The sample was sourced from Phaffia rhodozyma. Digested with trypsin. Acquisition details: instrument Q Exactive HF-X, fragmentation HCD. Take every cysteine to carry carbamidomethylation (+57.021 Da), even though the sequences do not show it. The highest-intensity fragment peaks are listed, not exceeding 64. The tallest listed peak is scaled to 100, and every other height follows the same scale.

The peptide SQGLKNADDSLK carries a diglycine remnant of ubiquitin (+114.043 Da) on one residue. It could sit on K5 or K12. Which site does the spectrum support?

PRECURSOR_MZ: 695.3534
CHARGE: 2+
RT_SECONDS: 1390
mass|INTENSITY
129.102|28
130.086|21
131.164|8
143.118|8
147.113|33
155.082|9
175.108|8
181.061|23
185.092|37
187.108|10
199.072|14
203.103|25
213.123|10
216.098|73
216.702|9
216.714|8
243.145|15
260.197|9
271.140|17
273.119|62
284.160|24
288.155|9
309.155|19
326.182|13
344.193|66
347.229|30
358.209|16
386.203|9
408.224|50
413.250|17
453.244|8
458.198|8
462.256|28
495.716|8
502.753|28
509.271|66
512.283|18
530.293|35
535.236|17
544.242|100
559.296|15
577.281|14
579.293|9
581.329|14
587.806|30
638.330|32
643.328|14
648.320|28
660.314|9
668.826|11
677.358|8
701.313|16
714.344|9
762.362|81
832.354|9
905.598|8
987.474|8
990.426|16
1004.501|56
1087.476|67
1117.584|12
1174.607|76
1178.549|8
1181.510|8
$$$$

Localized to K5: SQGLK[+114.0429]NADDSLK. Ion evidence (y1 at 147.113, y3 at 347.229 and y4 at 462.256) fits K5, not K12.

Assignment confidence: almost certain
Annotated peaks:
* 129.102 = y1-H2O
* 130.086 = y1-NH3
* 147.113 = y1
* 199.072 = b2-NH3
* 216.098 = b2
* 260.197 = y2
* 273.119 = b3
* 347.229 = y3
* 358.209 = a4
* 386.203 = b4
* 413.250 = internal-GLK[+114.0429]
* 462.256 = y4
* 502.753 = y8^2+
* 559.296 = y9^2+
* 577.281 = y5
* 579.293 = y10-NH3^2+
* 587.806 = y10^2+
* 643.328 = y11-NH3^2+
* 648.320 = y6
* 762.362 = y7
* 987.474 = y8-NH3
* 1004.501 = y8
* 1117.584 = y9
* 1174.607 = y10